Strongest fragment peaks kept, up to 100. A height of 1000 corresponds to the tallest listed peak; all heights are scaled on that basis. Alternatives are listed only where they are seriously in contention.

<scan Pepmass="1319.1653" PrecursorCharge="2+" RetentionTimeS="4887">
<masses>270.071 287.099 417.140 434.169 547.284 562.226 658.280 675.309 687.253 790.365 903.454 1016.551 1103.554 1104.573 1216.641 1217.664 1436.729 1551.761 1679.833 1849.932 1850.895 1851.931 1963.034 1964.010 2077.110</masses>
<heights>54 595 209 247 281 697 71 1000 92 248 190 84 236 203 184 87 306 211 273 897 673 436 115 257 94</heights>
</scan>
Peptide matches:
* [+57.0215]-NDFQLIGIQDGYLSLLQDSGEVR: 70%
Assigned peaks:
675.309 b5+
1849.932 y17+
562.226 b4+
287.099 b2+
1436.729 y13+
547.284 y5+
1679.833 y15+
790.365 y7+
434.169 b3+
1103.554 y10+
1551.761 y14+
417.140 b3-NH3+
903.454 y8+
1216.641 y11+
1963.034 y18+
1016.551 y9+
658.280 b5-NH3+
270.071 b2-NH3+

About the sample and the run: Organism of origin: Homo sapiens. Paclitaxel-arrested 293T cells lysed, anti-FLAG immunoprecipitation, SDS-PAGE, in-gel tryptic digestion; nano-LC C18 120 min gradient, Q Exactive HF-X DDA, ion trap CID MS/MS; Sequest HT/Proteome Discoverer and SAINT scoring. Experimental condition: strain: HEK293T; material: cells; treatment: paclitaxel (mitotic arrest); time: mitosis; medium: DMEM with 10% fetal bovine serum; extract: anti-FLAG immunoprecipitation, in-gel digest. The proteins were cleaved with trypsin. How were the ions fragmented? By HCD.